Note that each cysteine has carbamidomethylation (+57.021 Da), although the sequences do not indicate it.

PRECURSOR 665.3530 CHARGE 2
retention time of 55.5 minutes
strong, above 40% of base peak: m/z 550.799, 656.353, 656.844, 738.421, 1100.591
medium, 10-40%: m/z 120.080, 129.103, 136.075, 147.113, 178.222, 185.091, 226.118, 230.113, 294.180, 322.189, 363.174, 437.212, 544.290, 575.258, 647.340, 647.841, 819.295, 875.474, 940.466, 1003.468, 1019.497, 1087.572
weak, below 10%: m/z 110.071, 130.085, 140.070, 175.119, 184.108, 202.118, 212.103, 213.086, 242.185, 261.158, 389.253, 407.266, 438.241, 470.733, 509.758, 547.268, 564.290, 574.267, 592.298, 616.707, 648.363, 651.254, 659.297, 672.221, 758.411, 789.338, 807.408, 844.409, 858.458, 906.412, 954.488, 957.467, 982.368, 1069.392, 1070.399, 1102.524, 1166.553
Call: QTPQHPSFLFK
Reliability: 99%
Elemental formula: C63H92N16O16
Calculated monoisotopic mass: 1328.6877 Da
Share of listed intensity explained: 67%
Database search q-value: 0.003
Source protein: Galectin-3-binding protein (Lgals3bp, Q07797)
Position in protein: 454-464
Observed mass: 1328.691 Da
Fragment ions:
110.071	immonium H
120.080	immonium F
129.103	y1-H2O
130.085	y1-NH3
147.113	y1
185.091	int PS
202.118	a2
212.103	b2-H2O
213.086	b2-NH3
226.118	int PQ
230.113	b2
261.158	int FL
294.180	y2
389.253	y3-H2O
407.266	y3
437.212	b4-H2O
438.241	y7++
509.758	b9-H2O++
550.799	y9++
574.267	b5-H2O
575.258	b5-NH3
592.298	b10++
656.353	prec-H2O++
656.844	prec-NH3++
738.421	y6
858.458	y7-NH3
875.474	y7
906.412	b8-NH3
1019.497	b9-NH3
1100.591	y9
1166.553	b10-NH3

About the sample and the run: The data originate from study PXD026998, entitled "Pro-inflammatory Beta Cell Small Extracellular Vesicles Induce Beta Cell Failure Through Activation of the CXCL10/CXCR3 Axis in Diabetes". The biological source of the sample is Mus musculus. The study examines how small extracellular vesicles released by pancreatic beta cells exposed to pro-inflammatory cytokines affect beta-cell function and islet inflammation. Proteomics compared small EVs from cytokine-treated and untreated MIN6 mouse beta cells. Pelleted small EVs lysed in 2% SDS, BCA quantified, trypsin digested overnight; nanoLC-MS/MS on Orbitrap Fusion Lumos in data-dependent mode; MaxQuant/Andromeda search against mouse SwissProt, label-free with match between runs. Recorded for this sample: strain: MIN6; material: small extracellular vesicles from beta cells. Digestion enzyme: trypsin. Acquisition: HCD on Orbitrap Fusion Lumos.